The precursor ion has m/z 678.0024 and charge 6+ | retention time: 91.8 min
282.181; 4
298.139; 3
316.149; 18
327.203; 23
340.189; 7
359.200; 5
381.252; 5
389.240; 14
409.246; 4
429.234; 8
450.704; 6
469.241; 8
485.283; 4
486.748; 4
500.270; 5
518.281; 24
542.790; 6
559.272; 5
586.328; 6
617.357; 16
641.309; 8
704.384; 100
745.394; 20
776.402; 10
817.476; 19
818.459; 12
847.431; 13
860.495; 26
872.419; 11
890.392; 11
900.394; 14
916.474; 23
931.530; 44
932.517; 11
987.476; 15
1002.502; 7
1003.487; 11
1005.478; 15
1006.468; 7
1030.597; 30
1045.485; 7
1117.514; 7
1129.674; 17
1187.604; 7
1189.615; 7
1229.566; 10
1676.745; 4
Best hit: MEPENKYLPELMAEKDSLDPSFTHAMQLLSVEIEK [toss-up]
Neutral mass: 4061.971 Da
Peak labels: internal DSL-H2O at 298.139, internal DSL at 316.149, internal LPE at 340.189, y3 at 389.240, internal LSVE at 429.234, internal PENK at 469.241, y13+++ at 500.270, y4 at 518.281, y10-H2O++ at 586.328, y5 at 617.357, internal PSFTHA at 641.309, y6 at 704.384, internal PENKYL at 745.394, y7 at 817.476, b8-H2O at 987.476, b8 at 1005.478, b19++ at 1117.514
Probably co-isolated: LNVVAFLNELPK, 2+, precursor 678.90. Ions: b3 at 327.203, y7 at 860.495, y8 at 931.530, y9 at 1030.597

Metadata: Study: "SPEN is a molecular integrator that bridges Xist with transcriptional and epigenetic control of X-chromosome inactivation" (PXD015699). Taxon: Mus musculus. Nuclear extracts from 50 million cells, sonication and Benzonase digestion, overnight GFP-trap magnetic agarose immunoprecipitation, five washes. Recorded for this sample: material: nuclear extract; extract: GFP-trap immunoprecipitate. Digestion was done with trypsin. Data were collected with HCD fragmentation on Q Exactive HF-X.